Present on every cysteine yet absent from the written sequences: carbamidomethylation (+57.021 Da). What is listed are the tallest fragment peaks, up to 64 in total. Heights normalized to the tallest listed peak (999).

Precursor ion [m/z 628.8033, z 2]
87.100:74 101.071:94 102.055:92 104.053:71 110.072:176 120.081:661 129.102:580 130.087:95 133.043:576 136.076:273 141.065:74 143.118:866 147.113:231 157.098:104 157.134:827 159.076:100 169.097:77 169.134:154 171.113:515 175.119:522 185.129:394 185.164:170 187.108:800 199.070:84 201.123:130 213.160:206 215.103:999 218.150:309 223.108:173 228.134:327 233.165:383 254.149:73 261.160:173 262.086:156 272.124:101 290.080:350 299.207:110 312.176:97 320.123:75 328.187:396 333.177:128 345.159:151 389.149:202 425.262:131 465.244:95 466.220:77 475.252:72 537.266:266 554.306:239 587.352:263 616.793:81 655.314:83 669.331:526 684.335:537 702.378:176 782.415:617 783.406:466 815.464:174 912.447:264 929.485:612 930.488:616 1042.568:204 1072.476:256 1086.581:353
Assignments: 147.113 y1; 218.150 y2; 333.177 y3; 537.266 y5; 684.335 y6; 783.406 y7; 912.447 y8; 1072.476 y9; 185.129 b2; 345.159 b3; 129.102 y1-H2O; 130.087 y1-NH3; 201.123 y2-NH3; 157.134 a2; 320.123 internal-GFD; 389.149 internal-CEV; 102.055 imm E; 120.081 imm F; 133.043 imm C(cam)
Top candidate: ALCEVFGFDAK
Assignment confidence: almost certain
Runners-up: nothing close
Modifications: only the fixed ones
Calculated mass: 1255.5907 Da
Matched intensity: 34%
Backbone bonds with an ion: 8 of 10
From protein: dTDP-4-dehydrorhamnose reductase (MXAN_4612, Q1D3J3)
Protein positions: 235-245
Observed mass: 1255.592 Da
Order taken from the database: A1-L2, G7-F8
Likely interfering peptide: AVGVDLDGELLR (2+), giving 171.113 b2; 175.119 y1; 228.134 b3; 587.352 y5; 702.378 y6; 815.464 y7; 930.488 y8; 1086.581 y10

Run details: This one is from Myxococcus xanthus DK 1622. Sample details: strain: DK1622 derivative. Proteins were cut into peptides with trypsin. The instrument used was Q Exactive.